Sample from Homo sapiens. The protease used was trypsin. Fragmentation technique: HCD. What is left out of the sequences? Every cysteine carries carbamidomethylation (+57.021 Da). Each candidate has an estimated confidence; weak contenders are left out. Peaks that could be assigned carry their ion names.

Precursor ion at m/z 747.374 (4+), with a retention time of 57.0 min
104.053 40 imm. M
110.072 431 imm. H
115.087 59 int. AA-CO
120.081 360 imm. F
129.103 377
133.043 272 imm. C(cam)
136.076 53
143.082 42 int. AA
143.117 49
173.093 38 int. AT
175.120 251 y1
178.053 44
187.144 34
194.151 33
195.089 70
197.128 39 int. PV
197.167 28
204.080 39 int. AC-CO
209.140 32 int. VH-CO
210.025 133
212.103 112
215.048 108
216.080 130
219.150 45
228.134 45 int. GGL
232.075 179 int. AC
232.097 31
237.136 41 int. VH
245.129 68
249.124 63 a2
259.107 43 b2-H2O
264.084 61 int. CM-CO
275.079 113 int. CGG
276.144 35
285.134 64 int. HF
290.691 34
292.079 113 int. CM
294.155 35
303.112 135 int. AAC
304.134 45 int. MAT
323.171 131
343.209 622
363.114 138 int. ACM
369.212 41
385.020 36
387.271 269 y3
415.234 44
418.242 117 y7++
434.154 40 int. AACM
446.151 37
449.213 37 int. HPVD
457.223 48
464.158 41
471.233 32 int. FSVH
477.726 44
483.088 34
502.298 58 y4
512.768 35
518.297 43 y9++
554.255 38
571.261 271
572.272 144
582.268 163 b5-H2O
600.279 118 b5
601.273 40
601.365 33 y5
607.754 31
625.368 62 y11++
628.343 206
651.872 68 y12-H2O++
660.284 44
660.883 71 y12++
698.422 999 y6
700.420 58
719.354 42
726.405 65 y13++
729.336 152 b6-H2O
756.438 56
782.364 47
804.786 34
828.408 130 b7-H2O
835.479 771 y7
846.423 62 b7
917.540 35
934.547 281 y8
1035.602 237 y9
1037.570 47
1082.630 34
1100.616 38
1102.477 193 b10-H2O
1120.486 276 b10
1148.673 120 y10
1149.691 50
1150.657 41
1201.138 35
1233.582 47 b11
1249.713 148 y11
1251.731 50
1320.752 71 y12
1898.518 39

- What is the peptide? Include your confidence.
  1) EFSVHFVCGGLAACMATLTVHPVDVLR (prob. 99%)

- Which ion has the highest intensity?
  m/z 698.422, ion y6, the last 6 residues (PVDVLR), charge 1+.

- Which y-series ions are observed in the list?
  y1, y3, y4, y5, y6, y7, y8, y9, y10, y11, y12 and y13.

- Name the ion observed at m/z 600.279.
  Ion: b5. m/z: 600.279. Corresponds to the first 5 residues (EFSVH), charge 1+.

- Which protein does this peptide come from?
  Mitochondrial thiamine pyrophosphate carrier (SLC25A19, Q9HC21), residues 117 to 143.